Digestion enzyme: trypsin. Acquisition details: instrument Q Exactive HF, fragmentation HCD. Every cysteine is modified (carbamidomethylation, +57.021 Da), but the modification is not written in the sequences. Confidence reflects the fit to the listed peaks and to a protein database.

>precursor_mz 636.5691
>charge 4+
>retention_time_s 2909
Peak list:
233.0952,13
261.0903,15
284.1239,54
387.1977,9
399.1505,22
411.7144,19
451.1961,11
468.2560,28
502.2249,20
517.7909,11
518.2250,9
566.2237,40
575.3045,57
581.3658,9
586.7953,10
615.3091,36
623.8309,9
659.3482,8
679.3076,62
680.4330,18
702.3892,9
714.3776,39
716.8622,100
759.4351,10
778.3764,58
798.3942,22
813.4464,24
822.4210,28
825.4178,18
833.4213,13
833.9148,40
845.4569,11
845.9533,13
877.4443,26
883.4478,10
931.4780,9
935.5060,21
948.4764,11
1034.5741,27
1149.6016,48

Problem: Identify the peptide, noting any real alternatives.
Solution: NHRDVTVIVDPADYAVVLDEM(ox)R (confident, 99%)

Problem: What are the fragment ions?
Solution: 451.1961 y3 | 566.2237 y4 | 679.3076 y5 | 778.3764 y6 | 877.4443 y7 | 948.4764 y8 | 822.4210 b7 | 411.7144 b7 2+ | 935.5060 b8 | 468.2560 b8 2+ | 1034.5741 b9 | 517.7909 b9 2+ | 1149.6016 b10 | 575.3045 b10 2+ | 623.8309 b11 2+ | 659.3482 b12 2+ | 716.8622 b13 2+ | 798.3942 b14 2+ | 833.9148 b15 2+ | 883.4478 b16 2+ | 387.1977 y3-CH4SO | 502.2249 y4-CH4SO | 615.3091 y5-CH4SO | 714.3776 y6-CH4SO | 813.4464 y7-CH4SO | 284.1239 internal DPA | 399.1505 internal DPAD | 518.2250 internal PADYA

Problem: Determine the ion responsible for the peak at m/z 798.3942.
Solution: Ion: b14 2+. m/z: 798.3942. Corresponds to the first 14 residues (NHRDVTVIVDPADY), charge 2+.